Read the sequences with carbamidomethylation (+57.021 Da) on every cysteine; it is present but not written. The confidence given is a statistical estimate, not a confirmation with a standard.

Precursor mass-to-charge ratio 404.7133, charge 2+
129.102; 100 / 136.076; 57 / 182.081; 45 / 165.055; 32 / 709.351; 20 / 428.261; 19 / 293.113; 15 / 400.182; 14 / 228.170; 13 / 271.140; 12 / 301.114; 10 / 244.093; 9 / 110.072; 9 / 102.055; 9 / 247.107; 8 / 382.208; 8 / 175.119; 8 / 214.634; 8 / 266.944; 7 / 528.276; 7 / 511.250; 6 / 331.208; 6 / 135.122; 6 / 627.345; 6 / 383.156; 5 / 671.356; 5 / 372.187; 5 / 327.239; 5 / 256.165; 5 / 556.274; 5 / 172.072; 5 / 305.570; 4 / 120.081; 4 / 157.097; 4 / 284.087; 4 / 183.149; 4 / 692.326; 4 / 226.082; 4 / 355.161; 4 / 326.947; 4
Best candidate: VKVGNEY
Confidence: 90%
PTMs: none
Molecular formula: C36H57N9O12
Error: -0.8 ppm
Share of listed intensity explained: 41%
Cleavages seen: 4 of 6
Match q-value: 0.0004
Measured neutral mass: 807.412 Da
Termini: one end was not made by the enzyme
Order taken from the database: G4-E6
What each peak is: 182.081 is y1, 709.351 is y6, 228.170 is b2, 327.239 is b3, 627.345 is b6, 293.113 is y2-H2O, 692.326 is y6-NH3, 271.140 is int. VGN, 301.114 is int. GNE, 400.182 is int. VGNE, 102.055 is imm. E, 136.076 is imm. Y

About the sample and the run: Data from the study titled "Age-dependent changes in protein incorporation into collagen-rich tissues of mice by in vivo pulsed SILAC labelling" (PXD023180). Sample origin: Mus musculus. The sample: treatment: pulsed SILAC heavy lysine diet. Proteins were subjected to digestion with trypsin. Fragmentation by HCD.